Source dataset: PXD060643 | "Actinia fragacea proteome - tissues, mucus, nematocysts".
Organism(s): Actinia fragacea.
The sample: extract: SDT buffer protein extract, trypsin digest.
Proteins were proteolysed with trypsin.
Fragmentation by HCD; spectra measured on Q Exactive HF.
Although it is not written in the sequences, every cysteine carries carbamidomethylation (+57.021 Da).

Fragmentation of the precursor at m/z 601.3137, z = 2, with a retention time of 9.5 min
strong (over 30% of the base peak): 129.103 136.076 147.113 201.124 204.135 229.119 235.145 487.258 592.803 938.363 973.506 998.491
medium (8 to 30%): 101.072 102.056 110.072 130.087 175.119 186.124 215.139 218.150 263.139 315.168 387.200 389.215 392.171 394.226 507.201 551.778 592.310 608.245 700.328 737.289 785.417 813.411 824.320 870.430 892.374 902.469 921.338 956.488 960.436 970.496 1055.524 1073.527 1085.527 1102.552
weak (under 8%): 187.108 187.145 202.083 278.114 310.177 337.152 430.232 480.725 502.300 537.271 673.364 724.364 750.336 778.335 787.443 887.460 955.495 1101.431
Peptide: VEADREIGQGK (firm, 99%)
Molecular formula: C49H84N16O19
Monoisotopic mass: 1200.6099 Da
Precursor error: +2.5 ppm
Bond coverage: 9 of 10
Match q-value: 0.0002
Source protein: Major antigen-like (LOC116302482, A0A6P8ILJ0)
Position in protein: 2612-2622
Neutral mass: 1200.613 Da
Annotated peaks: 101.072 = Imm-Q, 102.056 = Imm-E, 129.103 = y1-H2O, 130.087 = y1-NH3, 147.113 = y1, 186.124 = y2-H2O, 187.108 = y2-NH3, 201.124 = a2, 204.135 = y2, 229.119 = b2, 315.168 = y3-NH3, 389.215 = y4, 394.226 = y7 2+, 487.258 = y9 2+, 502.300 = y5, 551.778 = y10 2+, 592.310 = precursor-H2O 2+, 592.803 = precursor-NH3 2+, 700.328 = b6, 785.417 = a7, 787.443 = y7, 813.411 = b7, 870.430 = b8, 902.469 = y8, 955.495 = y9-H2O, 956.488 = y9-NH3, 970.496 = a9, 973.506 = y9, 998.491 = b9, 1085.527 = y10-NH3, 1102.552 = y10